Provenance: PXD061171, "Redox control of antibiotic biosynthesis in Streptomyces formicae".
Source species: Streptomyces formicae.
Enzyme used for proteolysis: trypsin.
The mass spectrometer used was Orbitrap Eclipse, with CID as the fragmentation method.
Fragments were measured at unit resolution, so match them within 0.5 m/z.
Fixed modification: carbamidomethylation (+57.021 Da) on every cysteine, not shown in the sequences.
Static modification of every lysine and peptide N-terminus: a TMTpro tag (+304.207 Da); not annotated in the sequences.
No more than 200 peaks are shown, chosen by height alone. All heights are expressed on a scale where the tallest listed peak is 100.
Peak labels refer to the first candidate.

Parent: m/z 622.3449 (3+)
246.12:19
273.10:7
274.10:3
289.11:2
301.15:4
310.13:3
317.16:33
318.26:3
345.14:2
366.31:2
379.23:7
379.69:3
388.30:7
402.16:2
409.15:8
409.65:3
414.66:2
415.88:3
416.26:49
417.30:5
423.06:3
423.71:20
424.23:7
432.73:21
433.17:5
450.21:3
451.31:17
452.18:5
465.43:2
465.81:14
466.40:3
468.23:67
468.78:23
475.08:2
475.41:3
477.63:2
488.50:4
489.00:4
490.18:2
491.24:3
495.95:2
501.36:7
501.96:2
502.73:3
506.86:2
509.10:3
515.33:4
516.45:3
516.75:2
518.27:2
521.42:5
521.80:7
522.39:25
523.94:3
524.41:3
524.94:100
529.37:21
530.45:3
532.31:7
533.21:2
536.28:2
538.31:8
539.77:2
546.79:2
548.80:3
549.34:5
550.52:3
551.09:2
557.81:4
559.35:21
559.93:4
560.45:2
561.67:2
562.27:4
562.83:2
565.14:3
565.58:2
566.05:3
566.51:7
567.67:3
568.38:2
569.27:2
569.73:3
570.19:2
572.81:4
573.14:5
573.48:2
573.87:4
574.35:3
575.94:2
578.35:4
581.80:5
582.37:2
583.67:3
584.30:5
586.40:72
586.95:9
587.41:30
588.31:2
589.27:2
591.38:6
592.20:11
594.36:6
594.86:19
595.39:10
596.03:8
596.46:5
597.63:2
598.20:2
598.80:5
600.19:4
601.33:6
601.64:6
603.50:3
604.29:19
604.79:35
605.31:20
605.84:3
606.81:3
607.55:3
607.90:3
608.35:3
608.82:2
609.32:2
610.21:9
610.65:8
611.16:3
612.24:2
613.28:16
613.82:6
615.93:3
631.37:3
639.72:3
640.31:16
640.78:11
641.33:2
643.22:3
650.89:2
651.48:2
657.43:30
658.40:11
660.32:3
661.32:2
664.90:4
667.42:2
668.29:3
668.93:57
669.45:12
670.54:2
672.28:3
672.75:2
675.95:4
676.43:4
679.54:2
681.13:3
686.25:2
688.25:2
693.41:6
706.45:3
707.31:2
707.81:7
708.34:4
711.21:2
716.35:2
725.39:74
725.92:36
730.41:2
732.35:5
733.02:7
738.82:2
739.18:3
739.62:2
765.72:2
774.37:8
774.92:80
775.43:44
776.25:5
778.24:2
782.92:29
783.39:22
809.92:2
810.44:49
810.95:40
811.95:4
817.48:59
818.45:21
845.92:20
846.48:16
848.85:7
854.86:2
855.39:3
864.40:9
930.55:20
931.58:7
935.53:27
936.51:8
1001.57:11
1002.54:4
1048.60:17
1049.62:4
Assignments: y_2 at 246.12, y_3 at 317.16, y_4 at 416.26, y_5 at 529.37, y_6 at 586.40, y_7 at 657.43, y_8 at 817.48, y_9 at 930.55, y_9++ at 465.81, y_10 at 1001.57, b_2 at 475.41, b_5 at 706.45, b_7 at 864.40, b_8 at 935.53, b_8++ at 468.23, b_9 at 1048.60, b_9++ at 524.94, b_10++ at 604.79, b_12++ at 668.93, b_13++ at 725.39, b_14++ at 774.92, b_15++ at 810.44, b_16++ at 845.92, b_11++ or y_7-NH3 at 640.31, y_4 13C at 417.30, y_5 13C at 530.45, y_7 13C at 658.40, y_8 13C at 818.45, y_9 13C at 931.58, b_8 13C at 936.51, y_10 13C at 1002.54, b_9 13C at 1049.62
Peptide call: GLGSSSAAICAGIVAAR, 0.99
Formula: C72[13C]7H138N22[15N]2O25S
Calculated monoisotopic mass: 1864.0161 Da
Bond coverage: 12 of 16
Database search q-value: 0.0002
Protein: Homoserine kinase (thrB, A0A291QFV4)
Protein positions: 99-115
Protein's organism: Streptomyces formicae